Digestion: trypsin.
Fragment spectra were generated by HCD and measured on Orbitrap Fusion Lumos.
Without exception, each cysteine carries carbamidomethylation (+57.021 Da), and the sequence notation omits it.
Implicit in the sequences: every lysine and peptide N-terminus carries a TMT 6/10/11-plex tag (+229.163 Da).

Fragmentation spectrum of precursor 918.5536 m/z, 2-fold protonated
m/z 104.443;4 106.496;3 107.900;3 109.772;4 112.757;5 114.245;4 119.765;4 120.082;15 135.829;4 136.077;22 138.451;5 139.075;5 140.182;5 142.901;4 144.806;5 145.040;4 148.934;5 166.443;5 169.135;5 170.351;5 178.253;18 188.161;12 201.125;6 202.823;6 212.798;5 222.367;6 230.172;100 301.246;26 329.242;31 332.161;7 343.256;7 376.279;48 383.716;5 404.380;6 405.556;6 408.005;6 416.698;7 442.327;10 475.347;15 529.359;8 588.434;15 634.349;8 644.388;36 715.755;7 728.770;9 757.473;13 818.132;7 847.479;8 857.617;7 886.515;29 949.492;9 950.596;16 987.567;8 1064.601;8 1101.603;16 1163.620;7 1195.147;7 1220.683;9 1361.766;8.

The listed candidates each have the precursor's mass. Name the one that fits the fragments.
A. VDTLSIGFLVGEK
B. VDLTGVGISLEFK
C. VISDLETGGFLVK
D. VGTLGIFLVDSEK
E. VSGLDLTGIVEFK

(C)

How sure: very strong
Fragment assignments:
Imm-F: 120.082
int. IS: 201.125
whole tag: 230.172
a1: 301.246
b1: 329.242
y1: 376.279
b2: 442.327
y2: 475.347
b3: 529.359
y3: 588.434
b4: 644.388
b5: 757.473
b6: 886.515
y7: 950.596
b7: 987.567
b9: 1101.603
b11: 1361.766